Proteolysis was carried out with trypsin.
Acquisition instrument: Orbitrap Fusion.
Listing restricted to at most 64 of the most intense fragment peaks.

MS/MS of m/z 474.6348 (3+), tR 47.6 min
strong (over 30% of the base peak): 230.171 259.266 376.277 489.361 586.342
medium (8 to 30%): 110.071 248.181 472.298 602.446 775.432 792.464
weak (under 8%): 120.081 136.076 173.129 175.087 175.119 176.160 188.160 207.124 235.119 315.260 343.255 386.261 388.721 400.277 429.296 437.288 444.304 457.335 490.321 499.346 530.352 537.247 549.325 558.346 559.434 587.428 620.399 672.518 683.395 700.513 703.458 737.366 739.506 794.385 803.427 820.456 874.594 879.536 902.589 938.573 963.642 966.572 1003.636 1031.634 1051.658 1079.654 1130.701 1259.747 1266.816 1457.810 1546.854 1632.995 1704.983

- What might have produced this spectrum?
  [+229.1629]-IENPHLIK[+229.1629]
Posterior probability: 99%

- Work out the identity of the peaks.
    110.071 Imm-H
  207.124 internal PH-CO
  230.171 cleaved tag
  235.119 internal PH
  315.260 a1
  343.255 b1
  376.277 y1
  444.304 a2
  472.298 b2
  489.361 y2
  558.346 a3
  586.342 b3
  602.446 y3
  683.395 b4
  739.506 y4
  792.464 a5
  803.427 b5-NH3
  820.456 b5
  1079.654 y7

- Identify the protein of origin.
  Uncharacterized protein YfkD (yfkD, O34579), residues 72 to 79.

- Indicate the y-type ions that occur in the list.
  y1, y2, y3, y4 and y7.

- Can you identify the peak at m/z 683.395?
  Peak m/z 683.395 -> b4: the first 4 residues (IENP), charge 1+.

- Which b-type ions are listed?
  b1, b2, b3, b4 and b5.